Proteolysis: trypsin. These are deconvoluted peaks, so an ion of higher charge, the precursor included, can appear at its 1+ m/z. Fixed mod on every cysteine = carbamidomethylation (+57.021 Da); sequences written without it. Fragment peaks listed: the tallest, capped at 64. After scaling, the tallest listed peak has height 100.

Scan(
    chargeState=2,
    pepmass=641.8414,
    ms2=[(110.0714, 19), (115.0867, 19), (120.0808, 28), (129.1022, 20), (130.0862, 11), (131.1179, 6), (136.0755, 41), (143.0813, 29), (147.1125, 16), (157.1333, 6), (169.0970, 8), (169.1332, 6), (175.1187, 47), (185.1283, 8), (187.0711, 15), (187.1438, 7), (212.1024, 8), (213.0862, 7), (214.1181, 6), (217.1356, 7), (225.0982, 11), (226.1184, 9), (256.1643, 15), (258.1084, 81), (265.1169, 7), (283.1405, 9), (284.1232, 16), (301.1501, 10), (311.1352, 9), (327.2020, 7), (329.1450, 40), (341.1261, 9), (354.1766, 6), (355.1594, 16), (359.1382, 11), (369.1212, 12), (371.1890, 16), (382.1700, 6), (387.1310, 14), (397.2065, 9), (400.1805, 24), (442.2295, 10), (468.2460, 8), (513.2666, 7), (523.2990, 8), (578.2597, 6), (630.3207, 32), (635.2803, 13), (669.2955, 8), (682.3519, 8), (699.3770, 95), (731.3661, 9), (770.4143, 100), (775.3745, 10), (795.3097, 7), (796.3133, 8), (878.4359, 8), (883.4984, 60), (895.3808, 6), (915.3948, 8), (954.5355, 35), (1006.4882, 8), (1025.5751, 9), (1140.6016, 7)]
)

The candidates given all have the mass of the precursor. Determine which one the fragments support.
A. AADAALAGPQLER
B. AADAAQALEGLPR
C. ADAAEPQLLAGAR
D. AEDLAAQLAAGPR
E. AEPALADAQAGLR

The peptide is AADAALAGPQLER (A).

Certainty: firm
Assignments: 115.0867 a2; 143.0813 b2; 157.1333 internal AL-CO; 175.1187 y1; 185.1283 internal AL; 187.0711 internal AD; 226.1184 internal PQ; 256.1643 internal AAL; 258.1084 b3; 283.1405 internal GPQ; 301.1501 a4; 311.1352 b4-H2O; 327.2020 internal AALA; 329.1450 b4; 354.1766 internal AGPQ; 371.1890 internal QLE; 382.1700 b5-H2O; 400.1805 b5; 468.2460 internal PQLE; 513.2666 b6; 682.3519 y6-NH3; 699.3770 y6; 770.4143 y7; 883.4984 y8; 954.5355 y9; 1025.5751 y10; 1140.6016 y11